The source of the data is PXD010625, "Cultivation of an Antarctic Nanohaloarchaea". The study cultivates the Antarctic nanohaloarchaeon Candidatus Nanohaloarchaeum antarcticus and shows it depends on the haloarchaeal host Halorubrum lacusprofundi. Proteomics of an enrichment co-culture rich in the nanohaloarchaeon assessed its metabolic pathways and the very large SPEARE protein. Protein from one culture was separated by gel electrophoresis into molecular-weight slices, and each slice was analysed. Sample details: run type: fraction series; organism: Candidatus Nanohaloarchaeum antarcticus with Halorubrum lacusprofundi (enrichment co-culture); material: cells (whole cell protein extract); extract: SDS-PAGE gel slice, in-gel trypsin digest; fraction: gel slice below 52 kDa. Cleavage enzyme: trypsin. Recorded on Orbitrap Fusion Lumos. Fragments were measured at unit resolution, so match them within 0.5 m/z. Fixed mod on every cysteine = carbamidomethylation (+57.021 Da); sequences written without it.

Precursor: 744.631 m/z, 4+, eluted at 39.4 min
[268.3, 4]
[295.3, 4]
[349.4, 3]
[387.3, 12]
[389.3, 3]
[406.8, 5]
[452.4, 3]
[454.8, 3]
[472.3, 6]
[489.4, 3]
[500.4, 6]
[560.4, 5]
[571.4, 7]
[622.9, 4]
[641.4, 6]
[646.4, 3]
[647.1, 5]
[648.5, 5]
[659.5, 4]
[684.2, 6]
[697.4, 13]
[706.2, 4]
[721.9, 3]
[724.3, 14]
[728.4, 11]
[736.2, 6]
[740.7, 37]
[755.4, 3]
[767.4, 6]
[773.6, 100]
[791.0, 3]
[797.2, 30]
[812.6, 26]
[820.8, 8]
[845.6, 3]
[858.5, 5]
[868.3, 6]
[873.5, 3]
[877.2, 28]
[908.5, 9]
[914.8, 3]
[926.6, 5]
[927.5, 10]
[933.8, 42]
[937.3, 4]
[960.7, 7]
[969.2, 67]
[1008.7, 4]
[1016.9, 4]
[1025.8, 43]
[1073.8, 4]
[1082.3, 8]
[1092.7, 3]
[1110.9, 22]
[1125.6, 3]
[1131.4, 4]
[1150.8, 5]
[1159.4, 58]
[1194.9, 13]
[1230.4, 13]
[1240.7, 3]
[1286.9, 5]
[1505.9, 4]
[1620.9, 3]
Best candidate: QAGM(ox)IAAPGLLALENVDRLVDDHANAER, probability 0.99
PTMs: oxidation on M4
Explained intensity: 65%
Bonds covered: 16 of 27
Measured neutral mass: 2974.495 Da
Order not fixed by the main ion series: Q1-M4, P8-G9, E14-V16, R18-V20, N25-R28
Fragment ions:
349.4 y6++
387.3 b4-NH3+
406.8 y7++
472.3 y4-NH3+
489.4 y4+
500.4 b5-NH3+
560.4 y5+
571.4 b6-NH3+
641.4 b7-H2O+
648.5 y11++
659.5 b7+
697.4 y6+
706.2 y12++
728.4 a8+
797.2 y22+++
812.6 y7+ or y14++
820.8 y23+++
877.2 y15++
908.5 b10-H2O+
926.6 b10+
927.5 y8+
933.8 y16++
969.2 y17++
1008.7 y9-H2O+
1025.8 y18++
1082.3 y19++
1092.7 b12-H2O+
1110.9 y20++ or b12+
1159.4 y21++
1194.9 y22++
1230.4 y23++
1286.9 y24++